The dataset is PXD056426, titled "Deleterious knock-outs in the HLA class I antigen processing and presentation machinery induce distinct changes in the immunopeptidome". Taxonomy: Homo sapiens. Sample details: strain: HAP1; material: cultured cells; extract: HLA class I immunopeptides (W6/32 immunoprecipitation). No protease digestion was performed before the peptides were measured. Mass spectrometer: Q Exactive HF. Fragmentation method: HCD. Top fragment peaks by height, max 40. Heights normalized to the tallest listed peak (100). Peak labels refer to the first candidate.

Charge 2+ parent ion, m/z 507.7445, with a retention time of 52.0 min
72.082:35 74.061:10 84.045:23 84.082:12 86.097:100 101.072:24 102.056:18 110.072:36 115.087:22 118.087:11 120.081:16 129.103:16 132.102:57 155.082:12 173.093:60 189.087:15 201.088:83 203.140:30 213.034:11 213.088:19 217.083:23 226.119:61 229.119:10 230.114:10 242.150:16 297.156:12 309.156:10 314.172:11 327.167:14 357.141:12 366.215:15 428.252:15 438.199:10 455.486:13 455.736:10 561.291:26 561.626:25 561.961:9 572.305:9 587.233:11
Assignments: y1 at 132.102 | y2 at 203.140 | y4 at 428.252 | b2 at 201.088 | b6 at 587.233 | y3-17 at 314.172 | b4-18 at 357.141 | a2 at 173.093 | ES-28 internal at 189.087 | PD internal at 213.088 | ES internal at 217.083 | PQ internal at 226.119 | PQA internal at 297.156 | PDPQ internal at 438.199 | imm. E-18 at 84.045 | imm. L/I at 86.097 | imm. Q at 101.072 | imm. E at 102.056
Sequence: AESSPDPQAL 90%
Mods: none | Molecular formula: C42H67N11O18 | Matched intensity: 63% | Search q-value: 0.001 | Protein's organism: Homo sapiens | Neutral mass: 1013.474 Da